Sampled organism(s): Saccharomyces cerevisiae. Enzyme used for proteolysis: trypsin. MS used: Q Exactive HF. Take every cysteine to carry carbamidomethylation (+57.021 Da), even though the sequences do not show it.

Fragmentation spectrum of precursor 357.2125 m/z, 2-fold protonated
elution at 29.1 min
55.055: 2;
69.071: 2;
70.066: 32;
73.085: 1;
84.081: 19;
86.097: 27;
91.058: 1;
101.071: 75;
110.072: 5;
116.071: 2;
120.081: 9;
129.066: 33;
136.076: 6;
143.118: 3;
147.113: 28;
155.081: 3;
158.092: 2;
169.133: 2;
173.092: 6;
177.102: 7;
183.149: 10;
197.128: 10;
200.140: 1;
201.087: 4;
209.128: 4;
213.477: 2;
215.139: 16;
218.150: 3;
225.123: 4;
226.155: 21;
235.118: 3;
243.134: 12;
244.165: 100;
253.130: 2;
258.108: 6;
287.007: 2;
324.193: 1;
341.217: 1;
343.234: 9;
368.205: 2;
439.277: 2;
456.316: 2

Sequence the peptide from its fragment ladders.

Since the precursor at m/z 357.2125 has charge 2+, its neutral mass is 712.410 Da.

y ions: C-terminus first, starting mass water plus a proton (19.018):
y1 147.113: +128.095 = K
y2 244.165: +97.052 = P
y3 343.234: +99.069 = V
y4 456.316: +113.082 = L/I
Intact peptide (MH+) less the final y ion: 257.10 = a mass that would fit A + W, or C(+57.02) + P, or E + Q

The b series is read from the N-terminus and starts from a proton (1.007):
b ion 129.066: +128.059 = a mass that would fit Q, or A + G
b ion 258.108: +129.042 = E

From these steps alone: (128.059 Da)ELVPK. L stands for leucine or isoleucine, which have the same mass.

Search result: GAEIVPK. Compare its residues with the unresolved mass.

128.059 = GA (calculated 128.059)
Whole peptide: calculated 712.412 Da, measured 712.410.

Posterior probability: 95%
Labelled peaks:
mz,ion
147.113,y1
244.165,y2
343.234,y3
456.316,y4
129.066,b2
258.108,b3
226.155,y2-H2O
101.071,a2
169.133,internal-VP-CO
173.092,internal-AE-CO
197.128,internal-VP
201.087,internal-AE
215.139,internal-EI-CO
225.123,internal-EI-H2O
243.134,internal-EI
70.066,imm P
84.081,imm K-NH3
86.097,imm L/I